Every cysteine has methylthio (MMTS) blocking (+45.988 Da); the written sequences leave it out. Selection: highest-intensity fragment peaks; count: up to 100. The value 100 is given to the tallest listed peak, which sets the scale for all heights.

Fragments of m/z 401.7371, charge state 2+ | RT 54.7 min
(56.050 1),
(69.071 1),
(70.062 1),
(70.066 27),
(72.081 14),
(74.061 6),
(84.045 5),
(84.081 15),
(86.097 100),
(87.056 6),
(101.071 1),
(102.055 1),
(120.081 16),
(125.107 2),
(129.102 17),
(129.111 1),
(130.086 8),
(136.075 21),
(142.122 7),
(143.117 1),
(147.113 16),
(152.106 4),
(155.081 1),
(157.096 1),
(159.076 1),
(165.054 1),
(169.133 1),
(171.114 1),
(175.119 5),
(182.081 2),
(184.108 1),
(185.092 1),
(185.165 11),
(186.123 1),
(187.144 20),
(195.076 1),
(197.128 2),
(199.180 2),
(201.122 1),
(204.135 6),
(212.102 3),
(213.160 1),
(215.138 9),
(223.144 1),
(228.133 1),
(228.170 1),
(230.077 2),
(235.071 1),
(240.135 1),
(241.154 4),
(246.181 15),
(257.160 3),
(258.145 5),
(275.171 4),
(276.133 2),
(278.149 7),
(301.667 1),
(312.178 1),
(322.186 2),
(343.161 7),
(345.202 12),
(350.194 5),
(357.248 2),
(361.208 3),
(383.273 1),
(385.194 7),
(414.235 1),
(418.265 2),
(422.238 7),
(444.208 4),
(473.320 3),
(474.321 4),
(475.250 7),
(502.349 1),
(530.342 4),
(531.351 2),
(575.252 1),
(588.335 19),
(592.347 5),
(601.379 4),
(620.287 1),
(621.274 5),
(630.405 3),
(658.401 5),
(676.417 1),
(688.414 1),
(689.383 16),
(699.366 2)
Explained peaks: 86.097 = immonium L/I, 187.144 = a2+, 588.335 = y5+, 129.102 = y1-H2O+, 147.113 = y1+, 689.383 = y6+, 84.081 = immonium K-NH3, 246.181 = y2+, 72.081 = immonium V, 215.138 = b2+, 130.086 = y1-NH3+, 343.161 = internal IND, 475.250 = y4+, 74.061 = immonium T, 87.056 = immonium N, 444.208 = internal TIND, 361.208 = y3+, 230.077 = internal ND, 197.128 = b2-H2O+, 228.133 = internal IN, 228.170 = y2-H2O+
Rank 1: LTINDVK (99%)
Monoisotopic mass: 801.4596 Da; Intensity explained: 54%; Source protein: Tryptophan--tRNA ligase, cytoplasmic (WRS1, Q12109); Protein's organism: Saccharomyces cerevisiae; Observed mass: 801.460 Da; Residues whose order the peaks leave open: none

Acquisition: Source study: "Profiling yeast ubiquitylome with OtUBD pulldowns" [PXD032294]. Sample: Saccharomyces cerevisiae. Recorded for this sample: material: whole cell lysate, affinity pulldown eluate; medium: YPD; time: mid-exponential phase. Protease: trypsin. The experiment used Q Exactive as its mass spectrometer.